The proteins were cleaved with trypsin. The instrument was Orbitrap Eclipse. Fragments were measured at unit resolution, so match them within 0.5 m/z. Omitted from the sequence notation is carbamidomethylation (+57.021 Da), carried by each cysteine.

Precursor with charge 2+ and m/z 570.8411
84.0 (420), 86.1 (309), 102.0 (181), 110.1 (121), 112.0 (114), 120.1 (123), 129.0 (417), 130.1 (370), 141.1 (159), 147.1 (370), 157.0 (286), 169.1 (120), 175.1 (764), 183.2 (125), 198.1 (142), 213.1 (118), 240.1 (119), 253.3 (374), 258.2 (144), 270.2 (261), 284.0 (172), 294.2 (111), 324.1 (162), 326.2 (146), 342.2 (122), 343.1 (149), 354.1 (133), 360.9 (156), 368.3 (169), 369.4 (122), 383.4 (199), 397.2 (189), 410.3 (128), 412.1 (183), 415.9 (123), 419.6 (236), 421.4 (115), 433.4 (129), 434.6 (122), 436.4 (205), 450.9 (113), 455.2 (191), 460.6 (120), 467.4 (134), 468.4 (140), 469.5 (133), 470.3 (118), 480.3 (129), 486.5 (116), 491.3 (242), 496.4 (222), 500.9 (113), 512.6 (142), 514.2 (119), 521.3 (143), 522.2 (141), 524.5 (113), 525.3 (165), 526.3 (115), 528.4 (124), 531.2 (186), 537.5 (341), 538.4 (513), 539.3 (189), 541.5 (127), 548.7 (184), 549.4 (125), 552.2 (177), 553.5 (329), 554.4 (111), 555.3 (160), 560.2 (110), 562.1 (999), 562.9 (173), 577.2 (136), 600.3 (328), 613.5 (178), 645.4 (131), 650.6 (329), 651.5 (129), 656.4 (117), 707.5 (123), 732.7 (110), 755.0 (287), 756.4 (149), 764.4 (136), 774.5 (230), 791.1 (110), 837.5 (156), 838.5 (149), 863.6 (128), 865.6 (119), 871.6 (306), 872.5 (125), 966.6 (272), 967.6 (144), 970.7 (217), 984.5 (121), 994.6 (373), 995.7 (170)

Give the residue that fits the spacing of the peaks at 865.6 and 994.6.
Gap: 129.0 | Match: glutamate (E) | Residue mass: 129.0

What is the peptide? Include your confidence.
LRPIGIGGTEK
Confidence: 0.99

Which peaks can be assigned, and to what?
mz,ion
147.1,y1
253.3,b2-17
258.2,y2-18
270.2,b2
480.3,b4
491.3,y5
537.5,b5
562.1,p-18(2+)
707.5,b7
756.4,y8-18
764.4,b8
774.5,y8
865.6,b9
871.6,y9
872.5,y9+i
994.6,b10
995.7,b10+i

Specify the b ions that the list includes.
b2, b4, b5, b7, b8, b9 and b10.